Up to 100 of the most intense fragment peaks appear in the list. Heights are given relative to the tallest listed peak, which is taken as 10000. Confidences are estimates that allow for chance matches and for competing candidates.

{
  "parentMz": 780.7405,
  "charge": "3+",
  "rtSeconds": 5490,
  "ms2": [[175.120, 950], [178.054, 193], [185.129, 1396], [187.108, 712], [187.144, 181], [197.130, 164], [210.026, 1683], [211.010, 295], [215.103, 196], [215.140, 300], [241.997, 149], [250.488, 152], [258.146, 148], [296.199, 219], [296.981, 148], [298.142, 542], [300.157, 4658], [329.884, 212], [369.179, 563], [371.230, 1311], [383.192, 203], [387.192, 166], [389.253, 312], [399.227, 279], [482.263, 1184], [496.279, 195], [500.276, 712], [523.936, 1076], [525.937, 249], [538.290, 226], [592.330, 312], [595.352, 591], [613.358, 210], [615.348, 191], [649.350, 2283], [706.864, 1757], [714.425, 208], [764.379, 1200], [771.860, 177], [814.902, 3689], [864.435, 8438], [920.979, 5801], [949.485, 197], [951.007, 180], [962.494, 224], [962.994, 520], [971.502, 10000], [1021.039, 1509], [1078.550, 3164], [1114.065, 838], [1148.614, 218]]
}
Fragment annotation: y1 = 175.12, y3 = 389.25, y5 = 615.35, y6 = 714.43, y10++ = 592.33, y11++ = 649.35, y12++ = 706.86, y13++ = 764.38, y14++ = 814.90, y15++ = 864.44, y16++ = 920.98, y17++ = 971.50, y18++ = 1021.04, y19++ = 1078.55, y20++ = 1114.07, b2 = 185.13, b3 = 300.16, b4 = 399.23, b5 = 500.28, b6 = 613.36, y17-H2O++ = 962.49, y17-NH3++ = 962.99, b5-H2O = 482.26, b6-H2O = 595.35, a4 = 371.23, internal DV-CO = 187.11, internal TI-CO = 187.14, internal VP = 197.13, internal DV = 215.10, internal TI = 215.14, internal ADVT = 387.19
Candidate peptides:
1. LADVTIVTDDNPRSEVPETIR | 0.99
Theoretical neutral mass: 2339.1969 Da; Observed mass: 2339.200 Da

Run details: Protein cleavage by trypsin. The instrument used was Q Exactive.